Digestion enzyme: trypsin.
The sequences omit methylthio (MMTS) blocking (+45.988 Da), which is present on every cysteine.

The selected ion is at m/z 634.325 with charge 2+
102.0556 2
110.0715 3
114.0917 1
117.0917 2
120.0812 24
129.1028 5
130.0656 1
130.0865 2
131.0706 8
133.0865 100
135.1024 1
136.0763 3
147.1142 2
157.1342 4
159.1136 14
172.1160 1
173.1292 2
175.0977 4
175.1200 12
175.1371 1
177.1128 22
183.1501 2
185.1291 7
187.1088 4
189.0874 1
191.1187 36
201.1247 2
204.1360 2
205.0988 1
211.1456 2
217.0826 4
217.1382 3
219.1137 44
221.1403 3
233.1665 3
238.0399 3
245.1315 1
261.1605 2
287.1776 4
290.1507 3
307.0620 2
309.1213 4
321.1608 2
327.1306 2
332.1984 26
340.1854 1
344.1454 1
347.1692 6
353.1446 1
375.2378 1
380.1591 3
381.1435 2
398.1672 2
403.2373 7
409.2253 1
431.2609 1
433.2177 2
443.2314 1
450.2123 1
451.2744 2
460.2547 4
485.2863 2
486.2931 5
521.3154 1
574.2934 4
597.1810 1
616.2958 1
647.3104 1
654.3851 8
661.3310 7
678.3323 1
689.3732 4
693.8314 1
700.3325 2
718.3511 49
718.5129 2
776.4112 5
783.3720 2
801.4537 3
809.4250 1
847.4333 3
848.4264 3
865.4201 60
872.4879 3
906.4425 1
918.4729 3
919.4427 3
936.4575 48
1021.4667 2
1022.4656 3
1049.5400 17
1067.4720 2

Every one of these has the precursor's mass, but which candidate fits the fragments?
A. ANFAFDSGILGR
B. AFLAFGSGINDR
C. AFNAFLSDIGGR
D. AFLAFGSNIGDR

D fits best.

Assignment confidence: firm
Identified fragments:
120.0812,imm F
157.1342,int. LA-CO
175.1200,y1
185.1291,int. LA
191.1187,a2
205.0988,int. FG
219.1137,b2
233.1665,int. FL-CO
261.1605,int. FL
290.1507,y2
332.1984,b3
347.1692,y3
375.2378,a4
403.2373,b4
433.2177,y8(2+)
443.2314,y4-NH3
460.2547,y4
574.2934,y5
661.3310,y6
718.3511,y7
865.4201,y8
936.4575,y9
1049.5400,y10